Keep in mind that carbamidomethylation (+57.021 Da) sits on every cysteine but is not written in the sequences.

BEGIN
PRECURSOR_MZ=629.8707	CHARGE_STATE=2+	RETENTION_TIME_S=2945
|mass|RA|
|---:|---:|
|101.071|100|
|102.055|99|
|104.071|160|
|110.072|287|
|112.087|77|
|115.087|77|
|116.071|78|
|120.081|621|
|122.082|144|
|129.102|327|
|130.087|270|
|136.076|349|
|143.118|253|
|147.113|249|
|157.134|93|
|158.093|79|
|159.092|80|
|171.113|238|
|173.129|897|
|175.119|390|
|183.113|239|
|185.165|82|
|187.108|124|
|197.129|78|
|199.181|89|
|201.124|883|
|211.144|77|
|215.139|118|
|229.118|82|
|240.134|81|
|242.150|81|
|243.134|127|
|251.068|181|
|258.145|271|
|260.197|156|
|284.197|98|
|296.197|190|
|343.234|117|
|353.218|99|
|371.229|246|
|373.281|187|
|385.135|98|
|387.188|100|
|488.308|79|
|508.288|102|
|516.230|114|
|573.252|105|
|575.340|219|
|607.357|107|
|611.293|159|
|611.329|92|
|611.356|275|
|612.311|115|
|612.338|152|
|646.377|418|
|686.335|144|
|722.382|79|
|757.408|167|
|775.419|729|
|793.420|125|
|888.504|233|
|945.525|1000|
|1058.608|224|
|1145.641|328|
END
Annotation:
102.055 immonium E
129.102 y1-H2O
130.087 y1-NH3
143.118 internal LG-CO
147.113 y1
171.113 internal LG
173.129 a2
183.113 b2-H2O
201.124 b2
215.139 internal IE-CO
229.118 internal DL
240.134 internal SLG-H2O
243.134 internal IE
258.145 internal SLG
260.197 y2
284.197 internal LGI
296.197 b3-H2O
343.234 a4
353.218 b4-H2O
371.229 b4
373.281 y3
387.188 internal ASDL
488.308 y4
575.340 y5
646.377 y6
757.408 y7-H2O
775.419 y7
888.504 y8
945.525 y9
1058.608 y10
1145.641 y11
Likeliest peptide: ISLGIEASDLLK
Chance of being right: 0.99
Modifications: none | Calculated monoisotopic mass: 1257.7180 Da | Share of listed intensity explained: 64% | Cleavages seen: 11 of 11 | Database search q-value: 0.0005 | Stretches of unproven order: none

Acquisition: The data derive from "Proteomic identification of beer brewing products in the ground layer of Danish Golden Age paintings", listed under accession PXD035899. Protein digestion was performed with trypsin. Instrument and fragmentation method: Q Exactive HF, HCD.